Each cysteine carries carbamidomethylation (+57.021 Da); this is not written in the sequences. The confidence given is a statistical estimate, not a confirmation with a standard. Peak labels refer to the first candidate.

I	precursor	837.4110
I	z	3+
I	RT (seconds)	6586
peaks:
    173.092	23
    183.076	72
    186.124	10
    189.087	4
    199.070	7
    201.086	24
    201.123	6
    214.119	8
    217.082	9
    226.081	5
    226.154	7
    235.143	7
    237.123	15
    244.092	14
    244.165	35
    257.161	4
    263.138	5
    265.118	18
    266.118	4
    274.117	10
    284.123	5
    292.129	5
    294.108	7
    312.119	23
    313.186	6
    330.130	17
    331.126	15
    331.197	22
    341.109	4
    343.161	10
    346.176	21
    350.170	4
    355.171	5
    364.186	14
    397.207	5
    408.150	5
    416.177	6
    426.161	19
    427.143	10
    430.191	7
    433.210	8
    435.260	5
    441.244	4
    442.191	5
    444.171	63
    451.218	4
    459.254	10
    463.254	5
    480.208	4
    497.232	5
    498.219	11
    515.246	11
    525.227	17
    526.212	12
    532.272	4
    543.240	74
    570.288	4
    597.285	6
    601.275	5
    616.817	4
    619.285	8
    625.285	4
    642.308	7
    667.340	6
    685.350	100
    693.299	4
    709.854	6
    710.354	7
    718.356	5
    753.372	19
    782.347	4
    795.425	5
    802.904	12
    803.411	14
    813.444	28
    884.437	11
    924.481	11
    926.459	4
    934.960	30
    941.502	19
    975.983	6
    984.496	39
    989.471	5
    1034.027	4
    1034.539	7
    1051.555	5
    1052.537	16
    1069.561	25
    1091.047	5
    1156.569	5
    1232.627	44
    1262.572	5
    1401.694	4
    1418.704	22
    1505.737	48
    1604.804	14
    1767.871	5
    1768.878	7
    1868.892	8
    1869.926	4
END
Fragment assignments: y(2) = 244.165; y(3) = 331.197; y(4) = 459.254; y(6) = 685.350; y(7) = 813.444; y(8) = 941.502; y(9) = 1069.561; y(10) = 1232.627; y(10)++ = 616.817; y(11) = 1418.704; y(11)++ = 709.854; y(12) = 1505.737; y(12)++ = 753.372; y(13) = 1604.804; y(13)++ = 802.904; y(14) = 1767.871; y(14)++ = 884.437; y(15)++ = 934.960; y(16)++ = 984.496; y(17)++ = 1034.027; y(18)++ = 1091.047; b(2) = 201.086; b(3) = 330.130; b(4) = 444.171; b(5) = 543.240; b(6) = 642.308; y(2)-H2O = 226.154; y(3)-H2O = 313.186; y(4)-H2O = 441.244; y(5)-H2O = 570.288; y(6)-H2O = 667.340; y(8)-NH3 = 924.481; y(9)-H2O = 1051.555; y(9)-NH3 = 1052.537; y(16)-NH3++ = 975.983; b(2)-H2O = 183.076; b(3)-H2O = 312.119; b(4)-H2O = 426.161; b(4)-NH3 = 427.143; b(5)-H2O = 525.227; b(5)-NH3 = 526.212; b(6)-NH3 = 625.285; a(2) = 173.092; a(4) = 416.177; a(5) = 515.246; internal NV-CO = 186.124; internal SE-CO = 189.087; internal SE-H2O = 199.070; internal VT = 201.123; internal NV = 214.119; internal SE = 217.082; internal EN-H2O = 226.081; internal YV-CO = 235.143; internal TY-CO = 237.123; internal EN = 244.092; internal QK = 257.161; internal YV = 263.138; internal TY = 265.118; internal SW = 274.117; internal YQ = 292.129; internal SEN = 331.126; internal ENV = 343.161; internal VTY-H2O = 346.176; internal YVS = 350.170; internal VTY = 364.186; internal SENV = 430.191; internal PEQS = 442.191; internal TYVS = 451.218; internal VVTY = 463.254; y(11)++ iso1 = 710.354; y(13)++ iso1 = 803.411; y(14) iso1 = 1768.878
Proposed sequence: (+42.01)-ASENVVTYVSWYQQKPEQSPK
Estimated confidence: moderate, 65%

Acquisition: The sample originates from Mus musculus. Sample conditions: material: whole brain lysate immunoprecipitate; treatment: control IgG IP; extract: gel plug in-gel tryptic digest. The protein sample was treated with trypsin for digestion. Fragmentation was carried out by HCD, with Q Exactive Plus as the instrument.